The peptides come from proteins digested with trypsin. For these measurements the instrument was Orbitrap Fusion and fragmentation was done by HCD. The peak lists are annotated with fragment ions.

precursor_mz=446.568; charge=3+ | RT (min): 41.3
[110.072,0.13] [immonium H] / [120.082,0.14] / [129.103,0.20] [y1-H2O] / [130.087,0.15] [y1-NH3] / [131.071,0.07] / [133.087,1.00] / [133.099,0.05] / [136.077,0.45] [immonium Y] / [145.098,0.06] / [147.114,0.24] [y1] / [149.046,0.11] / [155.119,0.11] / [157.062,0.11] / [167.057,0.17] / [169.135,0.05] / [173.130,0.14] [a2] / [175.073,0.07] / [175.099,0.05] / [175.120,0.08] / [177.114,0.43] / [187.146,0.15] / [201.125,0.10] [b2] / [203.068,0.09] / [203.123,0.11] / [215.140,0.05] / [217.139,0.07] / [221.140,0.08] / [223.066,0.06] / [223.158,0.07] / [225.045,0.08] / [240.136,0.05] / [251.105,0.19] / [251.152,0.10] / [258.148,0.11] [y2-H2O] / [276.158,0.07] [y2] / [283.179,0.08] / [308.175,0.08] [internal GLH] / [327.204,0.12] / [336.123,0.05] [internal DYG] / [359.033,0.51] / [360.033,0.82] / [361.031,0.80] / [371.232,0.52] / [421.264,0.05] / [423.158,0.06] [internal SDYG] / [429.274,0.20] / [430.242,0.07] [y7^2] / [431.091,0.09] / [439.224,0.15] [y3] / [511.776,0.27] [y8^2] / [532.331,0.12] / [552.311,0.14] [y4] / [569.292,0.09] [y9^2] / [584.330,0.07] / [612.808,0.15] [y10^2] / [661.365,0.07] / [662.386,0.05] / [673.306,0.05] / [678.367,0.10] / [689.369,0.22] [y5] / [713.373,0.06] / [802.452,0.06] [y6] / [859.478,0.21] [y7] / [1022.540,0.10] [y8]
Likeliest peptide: LSDYGLHLYEK
Assignment confidence: 0.99
PTMs: none | Share of listed intensity explained: 31% | Bond coverage: 10 of 10 | Measured neutral mass: 1336.682 Da